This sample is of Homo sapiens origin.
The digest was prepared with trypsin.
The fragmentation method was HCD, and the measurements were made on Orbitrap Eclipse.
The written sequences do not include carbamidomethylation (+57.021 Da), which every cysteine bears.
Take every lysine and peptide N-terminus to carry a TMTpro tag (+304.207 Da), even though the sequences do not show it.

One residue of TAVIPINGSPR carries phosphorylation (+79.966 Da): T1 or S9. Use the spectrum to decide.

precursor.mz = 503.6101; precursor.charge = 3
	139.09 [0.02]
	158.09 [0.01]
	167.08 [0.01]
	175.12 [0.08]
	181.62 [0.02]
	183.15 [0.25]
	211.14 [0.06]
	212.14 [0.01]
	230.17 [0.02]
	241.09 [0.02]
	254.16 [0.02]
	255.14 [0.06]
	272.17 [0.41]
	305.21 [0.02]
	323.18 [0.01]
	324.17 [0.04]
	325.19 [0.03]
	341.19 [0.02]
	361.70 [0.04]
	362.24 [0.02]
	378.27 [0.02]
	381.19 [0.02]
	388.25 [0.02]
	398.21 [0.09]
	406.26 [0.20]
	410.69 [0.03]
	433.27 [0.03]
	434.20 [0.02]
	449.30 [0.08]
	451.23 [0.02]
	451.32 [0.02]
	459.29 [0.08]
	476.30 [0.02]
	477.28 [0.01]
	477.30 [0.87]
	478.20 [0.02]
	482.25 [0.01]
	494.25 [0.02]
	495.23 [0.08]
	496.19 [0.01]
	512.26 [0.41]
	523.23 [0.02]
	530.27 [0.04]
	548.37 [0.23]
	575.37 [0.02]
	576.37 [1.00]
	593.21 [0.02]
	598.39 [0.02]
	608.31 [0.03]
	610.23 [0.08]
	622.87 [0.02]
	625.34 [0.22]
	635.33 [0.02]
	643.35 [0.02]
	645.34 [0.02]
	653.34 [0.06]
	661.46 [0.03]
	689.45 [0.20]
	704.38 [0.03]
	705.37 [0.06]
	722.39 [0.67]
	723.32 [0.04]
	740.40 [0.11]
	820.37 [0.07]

Result: site S9, TAVIPINGS(+79.97)PR. Take b1 at 406.26, b2 at 477.30 and b3 at 576.37: this evidence fits S9 and not T1.

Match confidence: 99%
Assignments: 576.37 is b3, 477.30 is b2, 722.39 is y7-H3PO4, 512.26 is y5-H3PO4, 272.17 is y2, 183.15 is int. IP-CO, 548.37 is a3, 625.34 is y6-H3PO4, 406.26 is b1, 689.45 is b4, 398.21 is y4-H3PO4, 175.12 is y1, 459.29 is b2-H2O, 449.30 is a2, 610.23 is y5, 820.37 is y7, 255.14 is y2-NH3, 211.14 is int. IP, 723.32 is y6, 361.70 is y7-H3PO4^2, 325.19 is int. PIN, 410.69 is y7^2, 661.46 is a4, 305.21 is cleaved tag, 593.21 is y5-NH3, 341.19 is y3-H3PO4, 378.27 is a1, 254.16 is y2-H2O, 158.09 is y1-NH3, 496.19 is y4